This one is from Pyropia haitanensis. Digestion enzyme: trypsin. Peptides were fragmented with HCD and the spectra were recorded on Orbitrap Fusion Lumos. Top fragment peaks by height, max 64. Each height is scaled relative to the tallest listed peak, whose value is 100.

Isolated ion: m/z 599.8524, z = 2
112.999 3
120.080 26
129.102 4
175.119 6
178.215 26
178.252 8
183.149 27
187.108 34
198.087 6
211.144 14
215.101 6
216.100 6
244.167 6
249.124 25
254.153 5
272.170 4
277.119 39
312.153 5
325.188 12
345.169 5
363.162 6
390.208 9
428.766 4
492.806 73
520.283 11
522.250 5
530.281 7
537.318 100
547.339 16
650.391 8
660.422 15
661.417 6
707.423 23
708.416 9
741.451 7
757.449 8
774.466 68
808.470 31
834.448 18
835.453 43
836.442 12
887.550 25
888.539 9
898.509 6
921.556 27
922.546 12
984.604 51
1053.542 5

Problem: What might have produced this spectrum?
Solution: DVPLNLFRPK
ID confidence: high, 99%

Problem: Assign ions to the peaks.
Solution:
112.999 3 unassigned
120.080 26 imm. F
129.102 4 y1-H2O
175.119 6 unassigned
178.215 26 unassigned
178.252 8 unassigned
183.149 27 unassigned
187.108 34 a2
198.087 6 unassigned
211.144 14 unassigned
215.101 6 b2
216.100 6 unassigned
244.167 6 y2
249.124 25 unassigned
254.153 5 unassigned
272.170 4 unassigned
277.119 39 unassigned
312.153 5 unassigned
325.188 12 int. PLN
345.169 5 unassigned
363.162 6 unassigned
390.208 9 unassigned
428.766 4 unassigned
492.806 73 y8^2
520.283 11 unassigned
522.250 5 unassigned
530.281 7 unassigned
537.318 100 unassigned
547.339 16 y4
650.391 8 unassigned
660.422 15 y5
661.417 6 unassigned
707.423 23 unassigned
708.416 9 unassigned
741.451 7 unassigned
757.449 8 unassigned
774.466 68 y6
808.470 31 unassigned
834.448 18 unassigned
835.453 43 unassigned
836.442 12 unassigned
887.550 25 y7
888.539 9 unassigned
898.509 6 unassigned
921.556 27 unassigned
922.546 12 unassigned
984.604 51 y8
1053.542 5 unassigned